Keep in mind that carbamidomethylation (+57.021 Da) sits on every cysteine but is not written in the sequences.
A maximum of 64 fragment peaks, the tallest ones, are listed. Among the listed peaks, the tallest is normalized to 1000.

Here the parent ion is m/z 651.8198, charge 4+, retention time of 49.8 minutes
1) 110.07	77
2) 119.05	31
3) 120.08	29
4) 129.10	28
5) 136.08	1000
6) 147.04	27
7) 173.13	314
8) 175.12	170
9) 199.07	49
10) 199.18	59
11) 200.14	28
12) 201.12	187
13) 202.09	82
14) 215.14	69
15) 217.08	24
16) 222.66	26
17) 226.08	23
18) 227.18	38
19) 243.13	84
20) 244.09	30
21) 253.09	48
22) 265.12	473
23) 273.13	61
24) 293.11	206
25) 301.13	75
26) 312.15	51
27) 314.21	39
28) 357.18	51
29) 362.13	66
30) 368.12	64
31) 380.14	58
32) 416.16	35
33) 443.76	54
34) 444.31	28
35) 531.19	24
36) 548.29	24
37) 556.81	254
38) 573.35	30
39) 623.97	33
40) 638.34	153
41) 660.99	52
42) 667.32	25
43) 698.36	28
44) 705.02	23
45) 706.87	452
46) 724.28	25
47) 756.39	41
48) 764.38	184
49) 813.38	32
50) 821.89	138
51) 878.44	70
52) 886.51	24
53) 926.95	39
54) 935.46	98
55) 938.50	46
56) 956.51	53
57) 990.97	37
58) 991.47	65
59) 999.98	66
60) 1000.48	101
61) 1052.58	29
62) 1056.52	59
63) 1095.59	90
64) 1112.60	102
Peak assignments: y1+ 175.12; y3++ 222.66; y4+ 573.35; y7+ 886.51; y7++ 443.76; y9+ 1112.60; y9++ 556.81; y10++ 638.34; y11++ 706.87; y12++ 764.38; y13++ 821.89; y14++ 878.44; y15++ 935.46; y15+++ 623.97; y16++ 999.98; y17++ 1056.52; b2+ 293.11; b3+ 380.14; y9-NH3+ 1095.59; y11-NH3++ 698.36; y13-NH3++ 813.38; y15-NH3++ 926.95; y16-H2O++ 990.97; y16-NH3++ 991.47; b3-H2O+ 362.13; a2+ 265.12; int SL-CO 173.13; int ES-H2O 199.07; int LL-CO 199.18; int SL 201.12; int LE-CO 215.14; int ES 217.08; int EN-H2O 226.08; int LL 227.18; int LE 243.13; int EN 244.09; int DH 253.09; int HY-CO 273.13; int HY 301.13; int SLL 314.21; int LEN 357.18; int DDH 368.12; int DHY 416.16; int DDHY 531.19; imm(H) 110.07; imm(Y) 136.08; y16++ isotope 1000.48
Best candidate: YESLLENLDDHYPELAEELRR
Estimated confidence: near certain
Runners-up: none found
Modified residues: none
Elemental formula: C114H174N30O40
Theoretical neutral mass: 2603.2504 Da
Error: -0.1 ppm
Intensity explained: 90%
Measured neutral mass: 2603.250 Da
Residues whose order the peaks leave open: Y1-E2, P13-E14, L15-E17, L19-R20

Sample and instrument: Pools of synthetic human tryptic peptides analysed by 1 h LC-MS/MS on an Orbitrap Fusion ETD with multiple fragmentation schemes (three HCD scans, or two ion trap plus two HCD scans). Conditions of this sample: run type: standard. MS2 fragmentation method: HCD. Source: synthetic peptides.